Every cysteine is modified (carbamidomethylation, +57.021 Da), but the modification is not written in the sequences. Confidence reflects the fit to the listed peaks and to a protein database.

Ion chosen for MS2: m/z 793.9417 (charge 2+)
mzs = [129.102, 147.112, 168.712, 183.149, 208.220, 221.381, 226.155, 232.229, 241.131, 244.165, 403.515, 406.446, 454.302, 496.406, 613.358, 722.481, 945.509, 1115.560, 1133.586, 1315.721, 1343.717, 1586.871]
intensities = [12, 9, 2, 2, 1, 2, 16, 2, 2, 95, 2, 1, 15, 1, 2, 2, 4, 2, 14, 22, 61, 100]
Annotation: 147.112 y1 +K; 244.165 y2 +P; 454.302 y4 +PL; 613.358 b5; 945.509 b9; 1133.586 b11 +ST; 1343.717 b13 +PL; 129.102 y1-H2O; 226.155 y2-H2O; 241.131 b2-NH3; 1115.560 b11-H2O; 1315.721 a13; 1586.871 p
Peptide call: TRLIESSASSTPLPK, strong
Mods: none
Cleavages seen: 5 of 14
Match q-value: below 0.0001
Protein match: DNA polymerase sliding clamp (pcn, A0A060HU81)
Location: 113-127
Species: Nitrososphaera viennensis
Residues the ladder does not order: T1-E5, S6-S9, S10-T11, P12-L13

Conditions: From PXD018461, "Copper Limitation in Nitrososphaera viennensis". organism=Nitrososphaera viennensis EN76. Sample details: strain: EN76; material: cells; treatment: copper limitation (TETA chelator); time: 13 days; extract: TRIzol protein extract. The protease used was trypsin. Spectrometer: Q Exactive Plus. Fragment m/z values are singly charged equivalents where a charge could be assigned, and as recorded otherwise.